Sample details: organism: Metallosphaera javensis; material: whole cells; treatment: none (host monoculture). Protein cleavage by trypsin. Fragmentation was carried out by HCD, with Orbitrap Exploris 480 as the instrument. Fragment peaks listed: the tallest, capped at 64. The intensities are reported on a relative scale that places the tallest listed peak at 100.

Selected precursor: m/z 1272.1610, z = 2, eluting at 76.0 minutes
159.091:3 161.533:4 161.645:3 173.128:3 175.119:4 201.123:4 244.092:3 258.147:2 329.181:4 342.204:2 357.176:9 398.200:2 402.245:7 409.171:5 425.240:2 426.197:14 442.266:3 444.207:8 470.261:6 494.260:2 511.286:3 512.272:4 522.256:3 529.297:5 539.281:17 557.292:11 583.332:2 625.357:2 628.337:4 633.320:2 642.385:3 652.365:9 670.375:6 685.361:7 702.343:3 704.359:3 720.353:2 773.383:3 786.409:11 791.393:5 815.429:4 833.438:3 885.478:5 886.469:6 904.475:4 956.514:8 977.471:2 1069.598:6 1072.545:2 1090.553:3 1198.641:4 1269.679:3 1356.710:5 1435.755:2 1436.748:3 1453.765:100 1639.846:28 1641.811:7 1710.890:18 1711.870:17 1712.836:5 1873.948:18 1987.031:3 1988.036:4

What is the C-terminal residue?
Arginine, symbol R.

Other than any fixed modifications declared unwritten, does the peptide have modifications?
No.

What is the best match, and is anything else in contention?
SLGADLIYAWPSAEIAVTGPEGAVR - firm

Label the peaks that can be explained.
{"175.119": "y1", "402.245": "y4", "628.337": "y6", "685.361": "y7", "786.409": "y8", "885.478": "y9", "956.514": "y10", "1069.598": "y11", "1198.641": "y12", "1269.679": "y13", "1356.710": "y14", "1453.765": "y15", "1639.846": "y16", "1710.890": "y17", "1873.948": "y18", "1987.031": "y19", "201.123": "b2", "258.147": "b3", "329.181": "b4", "444.207": "b5", "557.292": "b6", "670.375": "b7", "833.438": "b8", "904.475": "b9", "1090.553": "b10", "1435.755": "y15-H2O", "1436.748": "y15-NH3", "426.197": "b5-H2O", "539.281": "b6-H2O", "652.365": "b7-H2O", "815.429": "b8-H2O", "886.469": "b9-H2O", "1072.545": "b10-H2O", "173.128": "a2", "529.297": "a6", "642.385": "a7", "244.092": "GAD internal", "342.204": "DLI internal", "357.176": "LGAD internal", "159.091": "immonium W", "1988.036": "y19 isotope"}

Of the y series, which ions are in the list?
y1, y4, y6, y7, y8, y9, y10, y11, y12, y13, y14, y15, y16, y17, y18 and y19.

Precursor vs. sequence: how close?
Calculated m/z 1272.1607 implies an error of +0.3 ppm.

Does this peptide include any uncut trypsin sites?
It has none.